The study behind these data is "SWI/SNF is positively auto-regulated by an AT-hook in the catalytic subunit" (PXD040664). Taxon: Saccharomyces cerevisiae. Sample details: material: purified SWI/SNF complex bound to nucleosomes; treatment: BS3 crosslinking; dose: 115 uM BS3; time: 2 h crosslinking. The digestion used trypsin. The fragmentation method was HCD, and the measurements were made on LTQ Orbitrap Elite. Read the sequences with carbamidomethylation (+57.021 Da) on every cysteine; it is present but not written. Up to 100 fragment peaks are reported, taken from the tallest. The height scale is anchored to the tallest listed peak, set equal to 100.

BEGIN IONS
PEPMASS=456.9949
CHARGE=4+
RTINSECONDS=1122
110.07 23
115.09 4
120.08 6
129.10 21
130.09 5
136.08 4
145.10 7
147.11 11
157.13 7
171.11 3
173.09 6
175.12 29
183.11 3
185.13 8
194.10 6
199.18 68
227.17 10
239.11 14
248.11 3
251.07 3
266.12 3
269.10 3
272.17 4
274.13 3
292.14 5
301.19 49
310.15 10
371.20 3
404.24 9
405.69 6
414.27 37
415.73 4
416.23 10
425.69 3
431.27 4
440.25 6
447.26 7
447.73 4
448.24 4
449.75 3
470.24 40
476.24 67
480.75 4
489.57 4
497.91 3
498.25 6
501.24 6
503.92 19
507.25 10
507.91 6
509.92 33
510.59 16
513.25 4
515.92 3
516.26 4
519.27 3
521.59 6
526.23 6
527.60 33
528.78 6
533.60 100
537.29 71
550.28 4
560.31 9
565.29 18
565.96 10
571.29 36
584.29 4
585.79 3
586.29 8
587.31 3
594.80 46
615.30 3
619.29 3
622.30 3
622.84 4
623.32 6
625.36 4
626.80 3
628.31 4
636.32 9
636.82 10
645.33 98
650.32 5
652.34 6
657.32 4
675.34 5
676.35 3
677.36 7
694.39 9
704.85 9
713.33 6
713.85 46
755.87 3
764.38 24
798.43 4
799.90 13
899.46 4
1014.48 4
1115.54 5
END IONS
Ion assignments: [(175.12, "y1"), (431.27, "y3"), (560.31, "y4"), (675.34, "y5"), (416.23, "y6^2+"), (480.75, "y7^2+"), (537.29, "y8^2+"), (594.80, "y9^2+"), (645.33, "y10^2+"), (713.85, "y11^2+"), (476.24, "y11^3+"), (764.38, "y12^2+"), (509.92, "y12^3+"), (799.90, "y13^2+"), (533.60, "y13^3+"), (571.29, "y14^3+"), (227.17, "b2"), (657.32, "y5-18"), (528.78, "y8-17^2+"), (585.79, "y9-18^2+"), (586.29, "y9-17^2+"), (636.32, "y10-18^2+"), (636.82, "y10-17^2+"), (704.85, "y11-18^2+"), (755.87, "y12-17^2+"), (199.18, "a2"), (145.10, "int(AT-28)"), (157.13, "int(IA-28)"), (173.09, "int(AT)"), (185.13, "int(IA)"), (239.11, "int(TH)"), (292.14, "int(ATH-18)"), (310.15, "int(ATH)"), (110.07, "imm H")]
Leading candidate: LIATHTN[+0.9840]LERDEQKR (very strong, 99%)
Mods: deamidation on N7; Chemical formula: C76H129N25O27; Share of listed intensity explained: 61%; Bonds covered: 13 of 14; Protein match: Transcription regulatory protein SNF2 (SNF2, P22082); Location: 633-647; Species: Saccharomyces cerevisiae